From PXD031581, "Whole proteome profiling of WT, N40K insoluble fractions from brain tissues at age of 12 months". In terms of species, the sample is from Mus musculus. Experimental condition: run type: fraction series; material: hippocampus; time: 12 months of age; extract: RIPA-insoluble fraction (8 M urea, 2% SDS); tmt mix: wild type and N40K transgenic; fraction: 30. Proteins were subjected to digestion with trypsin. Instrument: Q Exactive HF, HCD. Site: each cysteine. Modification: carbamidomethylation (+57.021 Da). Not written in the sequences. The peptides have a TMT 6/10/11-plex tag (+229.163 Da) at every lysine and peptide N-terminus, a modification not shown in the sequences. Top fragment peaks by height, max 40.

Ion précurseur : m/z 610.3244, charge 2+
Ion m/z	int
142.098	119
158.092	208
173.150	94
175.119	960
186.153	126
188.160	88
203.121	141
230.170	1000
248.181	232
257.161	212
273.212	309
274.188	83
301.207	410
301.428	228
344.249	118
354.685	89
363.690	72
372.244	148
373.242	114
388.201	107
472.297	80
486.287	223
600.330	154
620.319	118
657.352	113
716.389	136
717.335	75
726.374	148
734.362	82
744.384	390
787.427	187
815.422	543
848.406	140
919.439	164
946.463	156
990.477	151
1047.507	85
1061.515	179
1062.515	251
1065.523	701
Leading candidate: AANNGSAMVR
ID confidence: very strong, 99%
Formula: C46[13C]4H87N16[15N]O16S
Mass error: +0.0 ppm
Matched intensity: 69%
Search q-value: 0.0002
Species: Mus musculus
Ions assigned: 158.092 y1-NH3, 175.119 y1, 230.170 intact tag, 257.161 y2-NH3, 273.212 a1, 274.188 y2, 301.207 b1, 344.249 a2, 372.244 b2, 388.201 y3-NH3, 486.287 b3, 600.330 b4, 620.319 y6, 657.352 b5, 716.389 a6, 717.335 y7-NH3, 726.374 b6-H2O, 734.362 y7, 744.384 b6, 787.427 a7, 815.422 b7, 848.406 y8, 919.439 y9, 946.463 b8